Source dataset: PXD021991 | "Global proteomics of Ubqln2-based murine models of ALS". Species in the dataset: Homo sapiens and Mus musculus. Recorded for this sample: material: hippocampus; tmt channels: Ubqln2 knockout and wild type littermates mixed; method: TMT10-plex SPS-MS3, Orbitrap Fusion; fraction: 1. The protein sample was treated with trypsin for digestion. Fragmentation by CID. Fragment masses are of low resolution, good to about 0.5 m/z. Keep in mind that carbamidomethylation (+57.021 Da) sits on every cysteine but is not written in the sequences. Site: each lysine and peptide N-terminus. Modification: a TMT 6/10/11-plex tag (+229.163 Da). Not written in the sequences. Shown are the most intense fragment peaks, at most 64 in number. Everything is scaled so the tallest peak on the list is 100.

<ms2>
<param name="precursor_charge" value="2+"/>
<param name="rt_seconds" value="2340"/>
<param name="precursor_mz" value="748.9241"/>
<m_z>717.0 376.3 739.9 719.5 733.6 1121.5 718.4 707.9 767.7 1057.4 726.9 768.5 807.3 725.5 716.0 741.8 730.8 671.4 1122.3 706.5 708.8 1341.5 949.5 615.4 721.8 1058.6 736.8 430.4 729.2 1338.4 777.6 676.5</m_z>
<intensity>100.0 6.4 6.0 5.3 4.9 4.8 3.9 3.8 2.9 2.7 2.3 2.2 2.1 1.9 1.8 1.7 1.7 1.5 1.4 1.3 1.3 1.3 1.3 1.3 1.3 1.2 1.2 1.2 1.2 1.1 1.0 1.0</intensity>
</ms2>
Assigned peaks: 376.3 [y1], 807.3 [y5], 1121.5 [b8], 739.9 [p-H2O++], 1122.3 [b8 iso1]
First choice: SIM[Oxidation]LTSQDK
Certainty: 0.55
Runners-up: LSLM[Oxidation]SQTDK, probability 0.10; none of these, probability 0.35
Another sequence also explains some of the peaks.